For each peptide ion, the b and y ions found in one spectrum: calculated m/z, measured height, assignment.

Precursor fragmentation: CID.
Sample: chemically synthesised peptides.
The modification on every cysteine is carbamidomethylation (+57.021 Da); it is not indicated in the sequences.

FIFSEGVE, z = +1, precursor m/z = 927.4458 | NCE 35
408.23 <5> [b3+]
433.19 <4> [y4+]
495.26 <2> [b4+]
520.22 <18> [y5+]
624.30 <15> [b5+]
667.29 <25> [y6+]
681.32 <20> [b6+]
780.38 <100> [y7+]

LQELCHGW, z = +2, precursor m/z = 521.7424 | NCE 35
205.10 <6> [y1+]
242.15 <38> [b2+]
262.12 <4> [y2+]
336.65 <2> [y5++]
371.19 <16> [b3+]
391.19 <2> [b6++]
399.18 <10> [y3+]
401.17 <2> [y6++]
419.70 <6> [b7++]
465.20 <12> [y7++]
484.28 <9> [b4+]
559.21 <17> [y4+]
644.31 <3> [b5+]
672.29 <25> [y5+]
781.37 <4> [b6+]
801.33 <100> [y6+]
838.39 <7> [b7+]
929.39 <3> [y7+]

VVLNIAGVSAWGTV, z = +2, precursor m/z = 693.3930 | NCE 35
276.16 <2> [y3+]
312.23 <2> [b3+]
426.27 <3> [b4+]
462.23 <5> [y4+]
533.27 <4> [y5+]
539.36 <15> [b5+]
610.39 <8> [b6+]
620.30 <100> [y6+]
667.41 <2> [b7+]
719.37 <2> [y7+]
766.48 <86> [b8+]
776.39 <9> [y8+]
847.43 <21> [y9+]
853.51 <3> [b9+]
924.55 <4> [b10+]
960.51 <3> [y10+]
1074.56 <4> [y11+]
1110.63 <8> [b11+]
1167.65 <2> [b12+]

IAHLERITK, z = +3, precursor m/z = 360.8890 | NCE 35
147.11 <2> [y1+]
185.13 <10> [b2+]
259.18 <2> [y4++]
322.19 <6> [b3+]
323.70 <20> [y5++]
380.24 <20> [y6++]
417.25 <2> [b7++]
448.77 <100> [y7++]
467.78 <10> [b8++]
484.29 <69> [y8++]
646.39 <3> [y5+]
759.47 <4> [y6+]

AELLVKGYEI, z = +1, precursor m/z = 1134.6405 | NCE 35
427.26 <27> [b4+]
481.23 <11> [y4+]
526.32 <42> [b5+]
609.32 <81> [y5+]
654.42 <10> [b6+]
708.39 <28> [y6+]
711.44 <40> [b7+]
821.48 <12> [y7+]
874.50 <100> [b8+]
934.56 <29> [y8+]
1003.55 <90> [b9+]

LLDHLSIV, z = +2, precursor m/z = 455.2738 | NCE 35
227.18 <8> [b2+]
231.17 <11> [y2+]
318.20 <2> [y3+]
340.19 <4> [b6++]
342.20 <7> [b3+]
396.73 <19> [b7++]
398.73 <2> [y7++]
431.29 <2> [y4+]
479.26 <2> [b4+]
592.35 <8> [b5+]
679.38 <34> [b6+]
683.37 <20> [y6+]
792.46 <100> [b7+]
796.46 <4> [y7+]

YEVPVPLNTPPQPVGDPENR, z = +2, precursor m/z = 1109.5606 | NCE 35
392.18 <4> [b3+]
489.23 <3> [b4+]
515.26 <44> [y4+]
554.77 <2> [y10++]
588.30 <13> [b5+]
603.30 <2> [y11++]
630.28 <2> [y5+]
687.31 <12> [y6+]
798.44 <7> [b7+]
815.91 <54> [y15++]
865.45 <2> [y16++]
883.43 <37> [y8+]
912.48 <8> [b8+]
913.97 <100> [y17++]
963.51 <28> [y18++]
1011.49 <3> [y9+]
1013.53 <24> [b9+]
1028.03 <2> [y19++]
1205.59 <78> [y11+]
1306.64 <12> [y12+]
1335.69 <18> [b12+]
1420.68 <10> [y13+]
1531.82 <9> [b14+]
1588.84 <2> [b15+]
1630.82 <57> [y15+]
1703.86 <18> [b16+]
1826.94 <4> [y17+]

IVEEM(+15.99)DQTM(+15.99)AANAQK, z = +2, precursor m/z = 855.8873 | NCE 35
275.17 <8> [y2+]
342.20 <6> [b3+]
346.21 <24> [y3+]
425.71 <4> [y8++]
460.25 <76> [y4+]
471.24 <9> [b4+]
531.29 <50> [y5+]
602.33 <69> [y6+]
618.28 <13> [b5+]
620.77 <6> [y11++]
685.29 <28> [y12++]
733.31 <31> [b6+]
749.36 <100> [y7+]
799.35 <13> [y14++]
850.41 <3> [y8+]
861.37 <6> [b7+]
962.41 <21> [b8+]
978.47 <26> [y9+]
1093.49 <61> [y10+]
1109.45 <29> [b9+]
1180.49 <29> [b10+]
1240.53 <40> [y11+]
1251.52 <62> [b11+]
1365.57 <29> [b12+]
1369.57 <20> [y12+]
1436.60 <29> [b13+]
1498.61 <11> [y13+]
1564.66 <15> [b14+]

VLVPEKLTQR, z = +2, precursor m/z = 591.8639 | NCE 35
213.16 <20> [b2+]
312.23 <6> [b3+]
404.23 <4> [y3+]
436.25 <100> [y7++]
485.79 <46> [y8++]
517.31 <7> [y4+]
538.32 <1> [b5+]
542.33 <4> [y9++]
645.40 <9> [y5+]
774.45 <4> [y6+]
779.50 <1> [b7+]
871.50 <94> [y7+]
970.57 <7> [y8+]